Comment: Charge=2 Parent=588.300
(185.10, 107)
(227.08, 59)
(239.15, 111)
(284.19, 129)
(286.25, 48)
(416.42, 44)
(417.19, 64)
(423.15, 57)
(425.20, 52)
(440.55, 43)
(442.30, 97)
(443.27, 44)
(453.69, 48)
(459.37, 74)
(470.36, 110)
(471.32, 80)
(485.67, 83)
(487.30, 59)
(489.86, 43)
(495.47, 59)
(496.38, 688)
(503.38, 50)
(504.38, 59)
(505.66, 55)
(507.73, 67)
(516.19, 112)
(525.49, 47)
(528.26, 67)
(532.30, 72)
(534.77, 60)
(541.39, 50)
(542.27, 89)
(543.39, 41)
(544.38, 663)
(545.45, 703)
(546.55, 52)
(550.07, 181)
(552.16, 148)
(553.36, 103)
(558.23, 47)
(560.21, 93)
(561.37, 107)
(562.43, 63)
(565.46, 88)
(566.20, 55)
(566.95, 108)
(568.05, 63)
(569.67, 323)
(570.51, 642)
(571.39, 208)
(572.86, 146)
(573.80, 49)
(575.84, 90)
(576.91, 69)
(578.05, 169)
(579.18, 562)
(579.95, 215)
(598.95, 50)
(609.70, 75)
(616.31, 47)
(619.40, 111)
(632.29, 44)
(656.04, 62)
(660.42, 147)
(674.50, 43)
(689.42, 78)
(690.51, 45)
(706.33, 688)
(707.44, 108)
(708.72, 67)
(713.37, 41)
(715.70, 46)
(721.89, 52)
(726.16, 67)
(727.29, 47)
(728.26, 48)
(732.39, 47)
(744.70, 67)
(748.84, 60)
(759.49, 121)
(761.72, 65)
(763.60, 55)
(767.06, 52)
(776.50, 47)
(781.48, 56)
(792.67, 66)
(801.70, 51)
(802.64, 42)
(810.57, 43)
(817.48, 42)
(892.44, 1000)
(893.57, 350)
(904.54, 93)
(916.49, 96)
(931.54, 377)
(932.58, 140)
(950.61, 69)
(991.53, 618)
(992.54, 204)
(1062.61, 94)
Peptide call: IAVWSDEDLK (high)
Modified residues: none | Chemical formula: C53H82N12O18 | Calculated mass: 1174.5870 Da | Matched intensity: 38% | Bonds covered: 7 of 9 | Source protein: Pyruvate:ferredoxin oxidoreductase (SAMN02745229_01393, A0A1M5XY24) | Measured neutral mass: 1174.585 Da | Order taken from the database: E7-D8, L9-K10
Peaks accounted for: 892.44 is y7, 496.38 is y8^2, 706.33 is y6, 991.53 is y8, 579.18 is precursor-18^2, 893.57 is y7+i, 992.54 is y8+i, 284.19 is b3, 619.40 is y5, 470.36 is b4, 707.44 is y6+i, 185.10 is b2, 442.30 is a4, 916.49 is b8, 1062.61 is y9, 689.42 is y6-17, 504.38 is y4, 690.51 is y6-17+i

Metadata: Proteins were proteolysed with trypsin. MS/MS fragmentation: CID. The fragment scans are low resolution (about ±0.5 m/z).